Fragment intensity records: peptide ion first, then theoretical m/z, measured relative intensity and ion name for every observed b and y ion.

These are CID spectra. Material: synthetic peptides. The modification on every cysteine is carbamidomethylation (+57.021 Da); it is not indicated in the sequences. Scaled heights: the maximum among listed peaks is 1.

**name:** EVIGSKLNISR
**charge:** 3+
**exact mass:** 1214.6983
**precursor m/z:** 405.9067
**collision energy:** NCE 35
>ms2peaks
    175.119 ... 0.007 (y(1))
    229.118 ... 0.073 (b(2))
    262.151 ... 0.088 (y(2))
    307.679 ... 0.017 (b(6)^2)
    342.202 ... 0.027 (b(3))
    364.221 ... 0.003 (b(7)^2)
    375.235 ... 0.094 (y(3))
    399.224 ... 0.001 (b(4))
    421.243 ... 0.003 (b(8)^2)
    437.759 ... 1.000 (y(8)^2)
    486.256 ... 0.032 (b(5))
    489.278 ... 0.183 (y(4))
    494.301 ... 0.897 (y(9)^2)
    521.301 ... 0.001 (b(10)^2)
    543.835 ... 0.007 (y(10)^2)
    602.362 ... 0.043 (y(5))
    614.351 ... 0.003 (b(6))
    727.435 ... 0.001 (b(7))
    730.457 ... 0.001 (y(6))
    841.478 ... 0.001 (b(8))
    874.510 ... 0.001 (y(8))
//

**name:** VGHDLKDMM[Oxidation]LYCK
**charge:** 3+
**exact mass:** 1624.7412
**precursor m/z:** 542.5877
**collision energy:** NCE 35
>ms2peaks
    157.097 ... 0.010 (b(2))
    205.095 ... 0.005 (b(4)^2)
    292.149 ... 0.012 (y(4)^2)
    294.156 ... 0.169 (b(3))
    307.143 ... 0.067 (y(2))
    365.667 ... 0.049 (y(5)^2)
    383.198 ... 0.088 (b(7)^2)
    409.183 ... 0.192 (b(4))
    431.187 ... 0.144 (y(6)^2)
    448.718 ... 0.134 (b(8)^2)
    470.207 ... 0.207 (y(3))
    522.236 ... 0.246 (b(9)^2)
    522.267 ... 0.246 (b(5))
    552.748 ... 0.116 (y(8)^2)
    578.778 ... 0.070 (b(10)^2)
    583.291 ... 0.208 (y(4))
    609.290 ... 0.538 (y(9)^2)
    650.362 ... 0.066 (b(6))
    660.310 ... 0.158 (b(11)^2)
    666.803 ... 1.000 (y(10)^2)
    730.326 ... 0.105 (y(5))
    735.333 ... 0.298 (y(11)^2)
    740.325 ... 0.171 (b(12)^2)
    763.844 ... 0.391 (y(12)^2)
    765.389 ... 0.154 (b(7))
    861.367 ... 0.055 (y(6))
    896.429 ... 0.020 (b(8))
    976.394 ... 0.070 (y(7))
    1043.465 ... 0.009 (b(9))
    1104.489 ... 0.005 (y(8))
    1156.549 ... 0.003 (b(10))
    1217.573 ... 0.009 (y(9))
    1319.612 ... 0.001 (b(11))
    1332.600 ... 0.002 (y(10))
//

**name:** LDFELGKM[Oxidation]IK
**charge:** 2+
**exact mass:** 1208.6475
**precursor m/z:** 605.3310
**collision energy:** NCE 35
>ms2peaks
    229.118 ... 0.034 (b(2))
    260.197 ... 0.021 (y(2))
    353.220 ... 0.029 (y(6)^2)
    376.187 ... 0.044 (b(3))
    402.219 ... 0.002 (b(7)^2)
    407.232 ... 0.069 (y(3))
    417.741 ... 0.018 (y(7)^2)
    475.736 ... 0.009 (b(8)^2)
    491.276 ... 1.000 (y(8)^2)
    505.229 ... 0.128 (b(4))
    532.278 ... 0.003 (b(9)^2)
    535.327 ... 0.030 (y(4))
    548.789 ... 0.152 (y(9)^2)
    592.349 ... 0.349 (y(5))
    618.313 ... 0.033 (b(5))
    675.335 ... 0.017 (b(6))
    705.433 ... 0.254 (y(6))
    803.430 ... 0.027 (b(7))
    834.475 ... 0.115 (y(7))
    950.465 ... 0.040 (b(8))
    981.544 ... 0.065 (y(8))
    1063.549 ... 0.084 (b(9))
    1096.571 ... 0.010 (y(9))
//

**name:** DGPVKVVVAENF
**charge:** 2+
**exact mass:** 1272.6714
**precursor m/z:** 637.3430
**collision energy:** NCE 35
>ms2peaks
    270.108 ... 0.015 (b(3))
    280.129 ... 0.277 (y(2))
    348.208 ... 0.001 (b(7)^2)
    369.177 ... 0.056 (b(4))
    409.172 ... 0.118 (y(3))
    433.261 ... 0.062 (b(9)^2)
    453.258 ... 0.005 (y(8)^2)
    480.209 ... 0.371 (y(4))
    497.782 ... 0.338 (b(10)^2)
    502.792 ... 0.004 (y(9)^2)
    554.803 ... 0.288 (b(11)^2)
    579.277 ... 0.374 (y(5))
    596.340 ... 0.117 (b(6))
    678.346 ... 0.075 (y(6))
    695.409 ... 0.520 (b(7))
    777.414 ... 0.071 (y(7))
    794.477 ... 1.000 (b(8))
    865.514 ... 0.524 (b(9))
    905.509 ... 0.046 (y(8))
    994.557 ... 0.639 (b(10))
    1004.578 ... 0.005 (y(9))
    1101.630 ... 0.002 (y(10))
    1108.600 ... 0.066 (b(11))
    1158.652 ... 0.009 (y(11))
//

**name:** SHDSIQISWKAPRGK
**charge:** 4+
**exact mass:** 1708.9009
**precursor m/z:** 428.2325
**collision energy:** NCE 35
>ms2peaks
    147.113 ... 0.021 (y(1))
    153.101 ... 0.002 (y(4)^3)
    204.134 ... 0.021 (y(2))
    214.082 ... 0.097 (b(4)^2)
    219.478 ... 0.090 (y(6)^3)
    225.098 ... 0.175 (b(2))
    229.148 ... 0.017 (y(4)^2)
    264.666 ... 0.042 (y(5)^2)
    270.624 ... 0.044 (b(5)^2)
    281.505 ... 0.012 (y(7)^3)
    310.515 ... 0.161 (y(8)^3)
    328.714 ... 0.068 (y(6)^2)
    334.654 ... 0.126 (b(6)^2)
    340.125 ... 0.070 (b(3))
    348.210 ... 0.108 (y(9)^3)
    360.235 ... 0.015 (y(3))
    391.196 ... 0.310 (b(7)^2)
    394.868 ... 0.025 (b(10)^3)
    421.753 ... 0.027 (y(7)^2)
    427.157 ... 0.001 (b(4))
    434.712 ... 0.022 (b(8)^2)
    457.288 ... 0.231 (y(4))
    457.602 ... 0.231 (y(12)^3)
    465.269 ... 0.706 (y(8)^2)
    502.932 ... 0.043 (b(13)^3)
    521.811 ... 1.000 (y(9)^2)
    521.939 ... 1.000 (b(14)^3)
    528.325 ... 0.401 (y(5))
    540.241 ... 0.299 (b(5))
    541.630 ... 0.138 (y(14)^3)
    585.841 ... 0.599 (y(10)^2)
    591.799 ... 0.042 (b(10)^2)
    627.317 ... 0.012 (b(11)^2)
    642.383 ... 0.039 (y(11)^2)
    656.420 ... 0.054 (y(6))
    668.300 ... 0.227 (b(6))
    685.899 ... 0.013 (y(12)^2)
    743.412 ... 0.005 (y(13)^2)
    781.384 ... 0.028 (b(7))
    782.405 ... 0.014 (b(14)^2)
    842.500 ... 0.003 (y(7))
    868.416 ... 0.005 (b(8))
    929.532 ... 0.006 (y(8))
    1054.495 ... 0.004 (b(9))
//

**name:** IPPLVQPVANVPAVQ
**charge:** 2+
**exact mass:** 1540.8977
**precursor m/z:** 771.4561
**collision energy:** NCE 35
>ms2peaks
    246.145 ... 0.035 (y(2))
    308.197 ... 0.005 (b(3))
    317.182 ... 0.005 (y(3))
    414.235 ... 0.549 (y(4))
    421.281 ... 0.013 (b(4))
    513.303 ... 0.058 (y(5))
    520.349 ... 0.072 (b(5))
    627.346 ... 0.065 (y(6))
    648.408 ... 0.381 (b(6))
    698.383 ... 0.533 (y(7))
    745.461 ... 0.005 (b(7))
    797.452 ... 0.005 (y(8))
    844.529 ... 0.109 (b(8))
    894.504 ... 0.284 (y(9))
    915.566 ... 0.138 (b(9))
    1022.563 ... 0.084 (y(10))
    1029.609 ... 0.071 (b(10))
    1121.631 ... 0.013 (y(11))
    1128.678 ... 1.000 (b(11))
    1225.730 ... 0.006 (b(12))
    1234.715 ... 0.001 (y(12))
    1296.767 ... 0.094 (b(13))
    1395.836 ... 0.291 (b(14))
//

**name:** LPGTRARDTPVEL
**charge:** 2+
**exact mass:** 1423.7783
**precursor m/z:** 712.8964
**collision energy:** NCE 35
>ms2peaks
    211.144 ... 0.002 (b(2))
    261.145 ... 0.008 (y(2))
    268.166 ... 0.004 (b(3))
    298.679 ... 0.064 (b(6)^2)
    360.213 ... 0.022 (y(3))
    369.213 ... 0.026 (b(4))
    376.730 ... 0.025 (b(7)^2)
    415.224 ... 0.001 (y(7)^2)
    434.243 ... 0.375 (b(8)^2)
    450.743 ... 0.005 (y(8)^2)
    457.266 ... 0.065 (y(4))
    484.767 ... 0.068 (b(9)^2)
    525.314 ... 0.056 (b(5))
    528.793 ... 0.007 (y(9)^2)
    533.294 ... 0.011 (b(10)^2)
    558.313 ... 0.680 (y(5))
    579.317 ... 0.034 (y(10)^2)
    582.828 ... 0.110 (b(11)^2)
    596.352 ... 0.030 (b(6))
    607.828 ... 0.174 (y(11)^2)
    647.349 ... 0.379 (b(12)^2)
    656.354 ... 1.000 (y(12)^2)
    673.340 ... 0.040 (y(6))
    752.453 ... 0.050 (b(7))
    829.441 ... 0.015 (y(7))
    867.480 ... 0.671 (b(8))
    900.479 ... 0.070 (y(8))
    968.527 ... 0.009 (b(9))
    1056.580 ... 0.002 (y(9))
    1065.580 ... 0.001 (b(10))
    1157.627 ... 0.003 (y(10))
    1164.648 ... 0.004 (b(11))
    1214.649 ... 0.008 (y(11))
    1293.691 ... 0.001 (b(12))
    1311.702 ... 0.001 (y(12))
//